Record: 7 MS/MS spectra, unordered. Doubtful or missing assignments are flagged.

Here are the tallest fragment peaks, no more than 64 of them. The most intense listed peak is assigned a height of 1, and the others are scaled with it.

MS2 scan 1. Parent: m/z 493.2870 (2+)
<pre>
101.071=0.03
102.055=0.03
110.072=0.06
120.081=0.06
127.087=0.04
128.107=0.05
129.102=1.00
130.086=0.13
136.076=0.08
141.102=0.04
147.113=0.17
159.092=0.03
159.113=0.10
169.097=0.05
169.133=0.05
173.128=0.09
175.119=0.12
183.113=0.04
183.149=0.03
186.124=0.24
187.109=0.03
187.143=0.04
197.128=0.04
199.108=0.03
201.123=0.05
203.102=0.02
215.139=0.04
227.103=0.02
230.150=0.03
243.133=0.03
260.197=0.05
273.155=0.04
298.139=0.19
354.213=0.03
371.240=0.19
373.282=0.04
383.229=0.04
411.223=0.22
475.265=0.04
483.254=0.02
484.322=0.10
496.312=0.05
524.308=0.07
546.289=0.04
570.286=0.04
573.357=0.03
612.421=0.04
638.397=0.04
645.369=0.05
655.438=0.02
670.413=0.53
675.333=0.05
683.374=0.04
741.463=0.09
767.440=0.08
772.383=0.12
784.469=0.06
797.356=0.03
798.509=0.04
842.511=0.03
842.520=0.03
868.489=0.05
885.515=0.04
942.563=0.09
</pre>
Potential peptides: {"(+43.01)-SGKPAELLK": "85%"}
PTMs: carbamylation on the N-terminus
Precursor mass error: -1.0 ppm
Order not shown by the fragments: S1-G2, A5-E6
Assignments: y1 at 147.113 | y2 at 260.197 | y3 at 373.282 | y5 at 573.357 | y6 at 670.413 | y7 at 798.509 | y1-H2O at 129.102 | y1-NH3 at 130.086 | int PAE at 298.139 | int GKPA at 354.213 | int PAEL at 411.223 | int PAELL at 524.308 | imm. E at 102.055

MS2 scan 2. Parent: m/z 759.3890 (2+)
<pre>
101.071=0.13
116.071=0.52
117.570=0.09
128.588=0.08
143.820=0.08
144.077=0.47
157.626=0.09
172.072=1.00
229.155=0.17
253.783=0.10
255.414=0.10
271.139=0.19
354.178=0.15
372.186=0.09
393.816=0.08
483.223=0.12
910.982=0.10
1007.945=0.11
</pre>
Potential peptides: {"(+43.01)-QVTESVSDSITVLP": "40%"}
Assignments: y1 at 116.071 | y2 at 229.155 | b1 at 172.072 | b2 at 271.139 | b3 at 372.186 | b3-H2O at 354.178 | b4-H2O at 483.223 | a1 at 144.077 | imm. Q at 101.071

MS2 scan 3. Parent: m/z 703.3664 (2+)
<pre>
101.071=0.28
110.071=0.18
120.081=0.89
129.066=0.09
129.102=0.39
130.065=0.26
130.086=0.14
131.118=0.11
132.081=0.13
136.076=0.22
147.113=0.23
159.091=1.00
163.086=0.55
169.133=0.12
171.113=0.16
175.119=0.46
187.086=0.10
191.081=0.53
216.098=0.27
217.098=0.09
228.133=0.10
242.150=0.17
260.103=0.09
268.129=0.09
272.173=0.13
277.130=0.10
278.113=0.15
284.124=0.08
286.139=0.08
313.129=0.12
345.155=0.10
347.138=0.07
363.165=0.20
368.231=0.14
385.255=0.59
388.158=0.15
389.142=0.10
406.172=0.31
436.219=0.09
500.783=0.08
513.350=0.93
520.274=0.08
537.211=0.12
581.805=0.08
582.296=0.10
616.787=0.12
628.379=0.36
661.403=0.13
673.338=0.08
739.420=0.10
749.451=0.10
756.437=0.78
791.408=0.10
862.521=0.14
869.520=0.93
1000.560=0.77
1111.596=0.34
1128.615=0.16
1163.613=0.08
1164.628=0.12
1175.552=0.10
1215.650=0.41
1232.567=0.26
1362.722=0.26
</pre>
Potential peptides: {"(+43.01)-FSQMLQDKPLR": "90%"}
PTMs: carbamylation on the N-terminus
Precursor mass error: -0.1 ppm
Order not shown by the fragments: P9-L10
Assignments: y1 at 175.119 | y3 at 385.255 | y4 at 513.350 | y5 at 628.379 | y6 at 756.437 | y7 at 869.520 | y8 at 1000.560 | y8++ at 500.783 | y9 at 1128.615 | y10 at 1215.650 | b1 at 191.081 | b2 at 278.113 | b3 at 406.172 | b4 at 537.211 | y3-NH3 at 368.231 | y9-NH3 at 1111.596 | b2-H2O at 260.103 | b3-H2O at 388.158 | b3-NH3 at 389.142 | a1 at 163.086 | int SQ at 216.098 | int LQ at 242.150 | int SQM at 347.138 | imm. Q at 101.071 | imm. F at 120.081

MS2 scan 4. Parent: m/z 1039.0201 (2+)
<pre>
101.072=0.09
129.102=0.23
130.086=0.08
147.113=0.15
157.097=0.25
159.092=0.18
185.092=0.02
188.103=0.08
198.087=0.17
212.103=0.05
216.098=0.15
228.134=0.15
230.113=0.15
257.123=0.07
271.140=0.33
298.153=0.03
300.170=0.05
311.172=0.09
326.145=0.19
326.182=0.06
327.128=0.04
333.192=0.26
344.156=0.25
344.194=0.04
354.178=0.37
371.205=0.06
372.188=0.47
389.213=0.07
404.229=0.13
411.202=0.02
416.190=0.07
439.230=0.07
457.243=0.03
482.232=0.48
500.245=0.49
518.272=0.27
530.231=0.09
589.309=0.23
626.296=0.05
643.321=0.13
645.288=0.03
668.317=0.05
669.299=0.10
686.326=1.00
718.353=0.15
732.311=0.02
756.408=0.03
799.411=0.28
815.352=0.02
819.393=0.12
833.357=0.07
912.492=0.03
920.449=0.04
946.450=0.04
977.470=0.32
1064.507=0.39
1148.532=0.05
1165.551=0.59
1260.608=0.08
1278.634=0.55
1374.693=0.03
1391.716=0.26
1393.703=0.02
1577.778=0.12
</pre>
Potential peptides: {"(+43.01)-INTQWLLTSGTTEANAWK": "90%"}
PTMs: carbamylation on the N-terminus
Precursor mass error: -0.9 ppm
Order not shown by the fragments: none
Assignments: y1 at 147.113 | y2 at 333.192 | y3 at 404.229 | y4 at 518.272 | y5 at 589.309 | y6 at 718.353 | y7 at 819.393 | y8 at 920.449 | y9 at 977.470 | y10 at 1064.507 | y11 at 1165.551 | y12 at 1278.634 | y13 at 1391.716 | b1 at 157.097 | b2 at 271.140 | b3 at 372.188 | b4 at 500.245 | b5 at 686.326 | b6 at 799.411 | b7 at 912.492 | y1-NH3 at 130.086 | y11-NH3 at 1148.532 | y13-NH3 at 1374.693 | b3-H2O at 354.178 | b4-H2O at 482.232 | b5-H2O at 668.317 | b5-NH3 at 669.299 | a1 at 129.102 | a3 at 344.194 | int NT-CO at 188.103 | int NT-H2O at 198.087 | int TQ-H2O at 212.103 | int NT at 216.098 | int TQ at 230.113 | int ANA at 257.123 | int WL at 300.170 | int NTQ-H2O at 326.145 | int NTQ at 344.156 | int TQW at 416.190 | imm. Q at 101.072 | imm. W at 159.092

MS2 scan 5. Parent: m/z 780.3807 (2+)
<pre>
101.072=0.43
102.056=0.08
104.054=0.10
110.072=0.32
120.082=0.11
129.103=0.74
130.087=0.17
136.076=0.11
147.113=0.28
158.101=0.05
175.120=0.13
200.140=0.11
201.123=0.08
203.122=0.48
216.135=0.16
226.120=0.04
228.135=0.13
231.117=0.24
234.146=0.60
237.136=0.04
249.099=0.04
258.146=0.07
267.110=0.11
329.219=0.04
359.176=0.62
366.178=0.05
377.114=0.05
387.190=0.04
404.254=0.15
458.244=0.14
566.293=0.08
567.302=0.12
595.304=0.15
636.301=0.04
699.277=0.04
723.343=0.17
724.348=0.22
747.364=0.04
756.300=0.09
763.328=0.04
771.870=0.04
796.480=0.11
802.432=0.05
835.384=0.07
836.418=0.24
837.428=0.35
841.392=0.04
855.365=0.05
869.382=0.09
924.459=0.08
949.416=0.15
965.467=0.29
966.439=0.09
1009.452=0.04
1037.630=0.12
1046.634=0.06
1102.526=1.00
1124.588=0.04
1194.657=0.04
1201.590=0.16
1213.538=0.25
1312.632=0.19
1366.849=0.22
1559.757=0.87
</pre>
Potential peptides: {"MVQVHELSCEGISK": "99%"}
PTMs: none
Precursor mass error: -1.0 ppm
Order not shown by the fragments: M1-V2, C9-E10
Assignments: y1 at 147.113 | y2 at 234.146 | y4 at 404.254 | y6 at 636.301 | y7 at 723.343 | y8 at 836.418 | y9 at 965.467 | y10 at 1102.526 | y11 at 1201.590 | b2 at 231.117 | b3 at 359.176 | b4 at 458.244 | b5 at 595.304 | b6 at 724.348 | b7 at 837.428 | b8 at 924.459 | b11 at 1213.538 | y1-H2O at 129.103 | y1-NH3 at 130.087 | y2-H2O at 216.135 | y3-H2O at 329.219 | y12-NH3 at 1312.632 | b9-H2O at 1009.452 | a2 at 203.122 | precursor-NH3++ at 771.870 | precursor at 1559.757 | int VQ-CO at 200.140 | int LS at 201.123 | int VQ at 228.135 | int VH at 237.136 | int HE-H2O at 249.099 | int GIS at 258.146 | int HE at 267.110 | int VHE at 366.178 | int SCEG at 377.114 | int EGIS at 387.190 | imm. Q at 101.072 | imm. E at 102.056 | imm. M at 104.054 | imm. H at 110.072

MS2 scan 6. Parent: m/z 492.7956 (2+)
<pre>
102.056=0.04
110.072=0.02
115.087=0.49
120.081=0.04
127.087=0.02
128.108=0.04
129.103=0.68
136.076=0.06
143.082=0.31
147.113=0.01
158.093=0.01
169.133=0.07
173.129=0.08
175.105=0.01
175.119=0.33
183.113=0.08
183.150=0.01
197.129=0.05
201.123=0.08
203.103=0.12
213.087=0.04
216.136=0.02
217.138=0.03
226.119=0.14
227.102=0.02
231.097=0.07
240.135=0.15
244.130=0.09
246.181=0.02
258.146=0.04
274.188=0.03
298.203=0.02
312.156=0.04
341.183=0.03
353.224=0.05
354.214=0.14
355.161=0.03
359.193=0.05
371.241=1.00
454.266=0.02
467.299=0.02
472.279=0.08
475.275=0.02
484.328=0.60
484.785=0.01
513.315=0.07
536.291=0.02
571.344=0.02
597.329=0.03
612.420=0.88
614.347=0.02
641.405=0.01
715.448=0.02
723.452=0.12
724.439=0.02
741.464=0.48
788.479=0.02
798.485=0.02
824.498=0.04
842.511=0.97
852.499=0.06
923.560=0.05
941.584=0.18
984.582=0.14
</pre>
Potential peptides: {"(+43.01)-VTEKIPVR": "90%"}
PTMs: carbamylation on the N-terminus
Precursor mass error: +0.3 ppm
Order not shown by the fragments: none
Assignments: y1 at 175.119 | y2 at 274.188 | y3 at 371.241 | y4 at 484.328 | y5 at 612.420 | y6 at 741.464 | y7 at 842.511 | b1 at 143.082 | b2 at 244.130 | b5 at 614.347 | y1-NH3 at 158.093 | y3-NH3 at 354.214 | y4-NH3 at 467.299 | y5-NH3++ at 298.203 | y6-H2O at 723.452 | y6-NH3 at 724.439 | y7-H2O at 824.498 | b2-H2O at 226.119 | b3-H2O at 355.161 | b5-NH3 at 597.329 | a1 at 115.087 | a2 at 216.136 | precursor at 984.582 | int PV-CO at 169.133 | int PV at 197.129 | int TE-CO at 203.103 | int TE-H2O at 213.087 | int TE at 231.097 | int EK-H2O at 240.135 | int EK at 258.146 | int TEK-H2O at 341.183 | int TEK at 359.193 | int TEKI at 472.279 | imm. E at 102.056

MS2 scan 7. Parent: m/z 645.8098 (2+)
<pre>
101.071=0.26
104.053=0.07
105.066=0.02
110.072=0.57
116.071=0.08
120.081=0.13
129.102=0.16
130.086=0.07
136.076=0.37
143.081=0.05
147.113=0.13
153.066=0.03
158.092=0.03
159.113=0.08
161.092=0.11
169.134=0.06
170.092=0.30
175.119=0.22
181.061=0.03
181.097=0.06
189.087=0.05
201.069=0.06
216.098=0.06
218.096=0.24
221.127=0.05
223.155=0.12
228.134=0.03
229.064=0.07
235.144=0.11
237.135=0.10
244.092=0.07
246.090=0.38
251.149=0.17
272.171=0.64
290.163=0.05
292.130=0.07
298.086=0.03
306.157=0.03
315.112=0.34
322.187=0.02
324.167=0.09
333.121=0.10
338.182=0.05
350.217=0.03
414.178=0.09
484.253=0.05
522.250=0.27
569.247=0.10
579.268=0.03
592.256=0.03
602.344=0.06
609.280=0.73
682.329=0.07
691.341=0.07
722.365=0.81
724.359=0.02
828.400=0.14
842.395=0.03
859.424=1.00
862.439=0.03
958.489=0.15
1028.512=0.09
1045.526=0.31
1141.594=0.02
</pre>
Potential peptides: {"NMSVHLSPCFR": "99%"}
PTMs: none
Precursor mass error: +3.2 ppm
Order not shown by the fragments: N1-M2, P8-C9
Assignments: y1 at 175.119 | y2 at 322.187 | y4 at 522.250 | y5 at 609.280 | y6 at 722.365 | y7 at 859.424 | y8 at 958.489 | y9 at 1045.526 | b2 at 246.090 | b3 at 333.121 | b5 at 569.247 | b6 at 682.329 | y1-NH3 at 158.092 | y5-NH3 at 592.256 | y7-NH3 at 842.395 | y9-NH3 at 1028.512 | b2-NH3 at 229.064 | b3-H2O at 315.112 | b4-H2O at 414.178 | a2 at 218.096 | int PC at 201.069 | int HL-CO at 223.155 | int VH at 237.135 | int HL at 251.149 | int SVH-H2O at 306.157 | int SVH at 324.167 | int HLS at 338.182 | int VHL at 350.217 | imm. M at 104.053 | imm. H at 110.072 | imm. F at 120.081

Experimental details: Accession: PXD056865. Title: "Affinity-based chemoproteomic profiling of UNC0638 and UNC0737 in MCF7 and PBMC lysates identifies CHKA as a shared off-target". Source species: Homo sapiens. Affinity-based chemoproteomics was used to find protein targets of the G9a/GLP inhibitor UNC0638 and its inactive control UNC0737. A biotinylated UNC0638 analogue on streptavidin beads enriched binders from MCF7 or PBMC lysates pre-incubated with DMSO, UNC0638 or UNC0737 as competitors. Proteolysis: trypsin. The data come from Q Exactive. The software merged each recognised isotope cluster into one peak at charge 1.